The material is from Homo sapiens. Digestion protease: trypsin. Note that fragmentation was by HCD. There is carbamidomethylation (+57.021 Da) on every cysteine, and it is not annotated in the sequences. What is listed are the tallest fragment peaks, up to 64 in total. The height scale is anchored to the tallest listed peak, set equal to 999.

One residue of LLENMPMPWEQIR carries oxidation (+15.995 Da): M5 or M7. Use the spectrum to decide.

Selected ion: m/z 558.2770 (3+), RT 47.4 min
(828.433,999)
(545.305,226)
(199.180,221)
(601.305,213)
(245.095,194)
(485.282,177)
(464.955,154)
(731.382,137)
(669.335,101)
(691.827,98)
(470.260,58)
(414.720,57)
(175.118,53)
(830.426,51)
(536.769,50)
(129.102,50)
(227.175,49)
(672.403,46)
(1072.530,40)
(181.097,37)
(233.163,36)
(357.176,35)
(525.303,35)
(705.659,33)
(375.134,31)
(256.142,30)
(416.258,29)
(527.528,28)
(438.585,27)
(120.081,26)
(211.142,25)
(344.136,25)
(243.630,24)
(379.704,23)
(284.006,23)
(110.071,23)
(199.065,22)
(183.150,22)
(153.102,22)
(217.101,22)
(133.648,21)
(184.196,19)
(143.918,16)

Localization to M7 is in line with y8^2 at 536.769, b5 at 601.305 and y8 at 1072.530; localization to M5 is not. LLENMPM(ox)PWEQIR, modified at M7.

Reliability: 0.99
Peaks accounted for: 175.118 -> y1; 416.258 -> y3; 545.305 -> y4; 731.382 -> y5; 828.433 -> y6; 414.720 -> y6^2; 1072.530 -> y8; 536.769 -> y8^2; 227.175 -> b2; 470.260 -> b4; 601.305 -> b5; 199.180 -> a2; 217.101 -> int. PM(ox)-28; 245.095 -> int. PM(ox); 357.176 -> int. LEN; 375.134 -> int. ENM